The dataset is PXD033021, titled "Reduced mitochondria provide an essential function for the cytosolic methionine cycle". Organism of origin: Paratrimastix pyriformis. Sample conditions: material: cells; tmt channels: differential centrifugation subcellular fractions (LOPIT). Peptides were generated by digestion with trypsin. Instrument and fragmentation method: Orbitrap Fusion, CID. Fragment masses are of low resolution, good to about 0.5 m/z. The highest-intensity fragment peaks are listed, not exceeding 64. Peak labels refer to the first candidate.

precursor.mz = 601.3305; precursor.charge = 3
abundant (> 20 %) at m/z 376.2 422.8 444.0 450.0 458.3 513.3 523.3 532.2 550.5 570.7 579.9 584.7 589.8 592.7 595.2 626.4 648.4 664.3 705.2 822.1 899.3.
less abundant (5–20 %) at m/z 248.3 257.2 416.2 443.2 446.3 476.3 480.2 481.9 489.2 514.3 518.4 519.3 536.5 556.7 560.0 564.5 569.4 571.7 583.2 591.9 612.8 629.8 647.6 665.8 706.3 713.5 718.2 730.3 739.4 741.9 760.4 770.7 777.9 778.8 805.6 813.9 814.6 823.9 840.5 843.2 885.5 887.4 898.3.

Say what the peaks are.
376.2 = y1, 513.3 = y2, 626.4 = y3, 739.4 = y4, 840.5 = y5, 416.2 = b2, 705.2 = b4, 446.3 = b5++, 481.9 = b6++, 532.2 = b7++, 523.3 = b7-H2O++, 579.9 = b8-H2O++, 595.2 = prec-H2O+++, 514.3 = y2 isotope, 706.3 = b4 isotope

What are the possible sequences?
[TMT6plex]-DAEC[Carbamidomethyl]WATLIHK[TMT6plex] [very high, 99%]